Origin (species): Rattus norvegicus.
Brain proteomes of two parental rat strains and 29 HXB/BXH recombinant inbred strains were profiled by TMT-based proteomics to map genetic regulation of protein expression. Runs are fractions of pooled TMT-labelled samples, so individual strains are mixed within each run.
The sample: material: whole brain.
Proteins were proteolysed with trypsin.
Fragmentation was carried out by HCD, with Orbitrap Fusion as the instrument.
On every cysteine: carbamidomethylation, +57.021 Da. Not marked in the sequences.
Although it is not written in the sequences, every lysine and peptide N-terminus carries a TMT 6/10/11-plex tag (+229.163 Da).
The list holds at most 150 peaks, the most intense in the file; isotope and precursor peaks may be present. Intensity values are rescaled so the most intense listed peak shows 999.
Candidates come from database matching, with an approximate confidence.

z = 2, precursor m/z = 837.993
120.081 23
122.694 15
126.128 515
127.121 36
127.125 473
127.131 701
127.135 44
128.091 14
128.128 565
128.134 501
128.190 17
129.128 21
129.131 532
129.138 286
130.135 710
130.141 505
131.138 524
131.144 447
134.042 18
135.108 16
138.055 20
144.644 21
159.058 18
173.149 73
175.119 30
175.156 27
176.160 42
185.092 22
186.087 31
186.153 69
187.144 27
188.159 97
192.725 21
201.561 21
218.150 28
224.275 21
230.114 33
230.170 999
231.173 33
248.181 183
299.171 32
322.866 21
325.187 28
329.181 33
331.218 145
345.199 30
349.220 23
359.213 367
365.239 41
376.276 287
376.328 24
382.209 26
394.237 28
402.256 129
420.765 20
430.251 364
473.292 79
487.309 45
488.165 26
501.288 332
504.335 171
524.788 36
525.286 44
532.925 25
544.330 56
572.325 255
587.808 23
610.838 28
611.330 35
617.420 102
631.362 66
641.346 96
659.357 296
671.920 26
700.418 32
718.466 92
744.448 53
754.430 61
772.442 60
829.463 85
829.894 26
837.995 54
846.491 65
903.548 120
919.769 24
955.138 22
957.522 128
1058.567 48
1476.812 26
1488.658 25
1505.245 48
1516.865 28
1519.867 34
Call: EAAASLGQTLQK [firm, 99%]
PTMs: only the fixed ones | Share of listed intensity explained: 87% | Backbone bonds with an ion: 11 of 11 | Protein match: Similar to SUN2 (Predicted), isoform CRA_a (Sun2, A6HST7) | Taxon: Rattus norvegicus | Precursor neutral mass: 1673.971 Da | Stretches of unproven order: none
Fragment matches:
mz,ion
126.128,tag reporter
127.121,tag reporter
127.125,tag reporter
127.131,tag reporter
127.135,tag reporter
128.128,tag reporter
128.134,tag reporter
129.128,tag reporter
129.131,tag reporter
129.138,tag reporter
130.135,tag reporter
130.141,tag reporter
131.138,tag reporter
131.144,tag reporter
186.087,internal GQ
230.114,internal QT
230.170,whole tag
231.173,whole tag 13C
299.171,internal LGQ
329.181,internal ASLG
331.218,a1
359.213,b1
376.276,y1
402.256,a2
430.251,b2
473.292,a3
487.309,y2-NH3
501.288,b3
504.335,y2
544.330,a4
572.325,b4
617.420,y3
631.362,a5
641.346,b5-H2O
659.357,b5
718.466,y4
744.448,a6
754.430,b6-H2O
772.442,b6
829.463,b7
837.995,precursor(2+)
903.548,y6
957.522,b8
1058.567,b9